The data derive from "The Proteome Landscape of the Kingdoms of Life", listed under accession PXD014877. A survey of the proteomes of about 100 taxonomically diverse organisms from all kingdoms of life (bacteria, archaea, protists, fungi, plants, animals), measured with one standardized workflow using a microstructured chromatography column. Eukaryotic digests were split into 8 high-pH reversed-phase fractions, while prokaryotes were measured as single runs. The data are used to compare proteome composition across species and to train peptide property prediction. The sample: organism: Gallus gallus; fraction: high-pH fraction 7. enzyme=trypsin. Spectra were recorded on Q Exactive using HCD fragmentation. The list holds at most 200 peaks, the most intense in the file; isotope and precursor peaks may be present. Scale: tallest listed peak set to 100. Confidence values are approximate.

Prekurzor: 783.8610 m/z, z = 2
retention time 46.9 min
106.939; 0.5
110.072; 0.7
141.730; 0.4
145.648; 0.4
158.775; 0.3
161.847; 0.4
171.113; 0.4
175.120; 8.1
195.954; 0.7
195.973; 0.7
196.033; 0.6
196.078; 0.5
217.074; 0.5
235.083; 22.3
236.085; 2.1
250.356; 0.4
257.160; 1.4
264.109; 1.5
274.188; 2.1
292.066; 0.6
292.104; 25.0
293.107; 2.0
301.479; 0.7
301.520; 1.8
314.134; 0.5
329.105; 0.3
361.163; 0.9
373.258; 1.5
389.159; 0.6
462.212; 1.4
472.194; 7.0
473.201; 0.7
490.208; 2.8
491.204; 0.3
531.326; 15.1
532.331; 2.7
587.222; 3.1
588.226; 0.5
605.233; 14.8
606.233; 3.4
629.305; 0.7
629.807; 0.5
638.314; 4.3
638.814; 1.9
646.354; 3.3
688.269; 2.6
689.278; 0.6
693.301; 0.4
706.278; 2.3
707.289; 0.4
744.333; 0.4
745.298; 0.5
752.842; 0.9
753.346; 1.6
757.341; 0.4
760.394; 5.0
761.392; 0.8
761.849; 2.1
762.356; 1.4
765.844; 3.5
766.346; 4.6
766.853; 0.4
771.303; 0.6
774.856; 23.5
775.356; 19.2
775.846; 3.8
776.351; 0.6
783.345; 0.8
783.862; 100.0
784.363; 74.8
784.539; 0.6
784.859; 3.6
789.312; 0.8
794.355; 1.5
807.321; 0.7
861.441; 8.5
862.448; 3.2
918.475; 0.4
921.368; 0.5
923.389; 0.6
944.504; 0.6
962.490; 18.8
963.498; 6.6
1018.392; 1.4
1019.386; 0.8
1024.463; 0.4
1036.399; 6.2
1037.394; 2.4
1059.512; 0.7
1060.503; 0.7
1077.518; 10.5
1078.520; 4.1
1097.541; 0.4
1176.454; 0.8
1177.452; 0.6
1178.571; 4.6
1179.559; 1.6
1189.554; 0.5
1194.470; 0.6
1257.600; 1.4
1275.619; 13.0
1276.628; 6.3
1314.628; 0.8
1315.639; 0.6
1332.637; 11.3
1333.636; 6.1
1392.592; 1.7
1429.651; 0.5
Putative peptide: HN(-nh3)GPTDTTNDGTVVR
Estimated confidence: fair, 75%
Precursor neutral mass: 1565.707 Da
Annotation: imm(H) (110.072), y1 (175.120), b2-H2O (217.074), b2 (235.083), b2 M+1 (236.085), y2-NH3 (257.160), a3 (264.109), y2 (274.188), b3 (292.104), b3 M+1 (293.107), internal-PTD (314.134), a4 (361.163), y3 (373.258), b4 (389.159), a5 (462.212), b5-H2O (472.194), b5-H2O M+1 (473.201), b5 (490.208), y5 (531.326), y5 M+1 (532.331), b6-H2O (587.222), b6-H2O M+1 (588.226), b6 (605.233), b6 M+1 (606.233), y12-H2O++ (629.305), y12-H2O++ M+1 (629.807), y12++ (638.314), y12++ M+1 (638.814), y6 (646.354), b7-H2O (688.269), b7-H2O M+1 (689.278), b7 (706.278), y7 (760.394), y7 M+1 (761.392), prec-H2O++ (774.856), prec-H2O++ M+1 (775.356), prec++ (783.862), prec++ M+1 (784.363), prec++ M+2 (784.859), b8-H2O (789.312), b8 (807.321), y8 (861.441), y8 M+1 (862.448), b9 (921.368), y9 (962.490), y9 M+1 (963.498), b10-H2O (1018.392), b10 (1036.399), b10 M+1 (1037.394), y10-H2O (1059.512), y10 (1077.518), y10 M+1 (1078.520), b12-H2O (1176.454), b12-H2O M+1 (1177.452), y11 (1178.571), b12 (1194.470), y12-H2O (1257.600), y12 (1275.619), y12 M+1 (1276.628), y13-H2O (1314.628), y13-H2O M+1 (1315.639), y13 (1332.637), y13 M+1 (1333.636), b14 (1392.592), y14 (1429.651)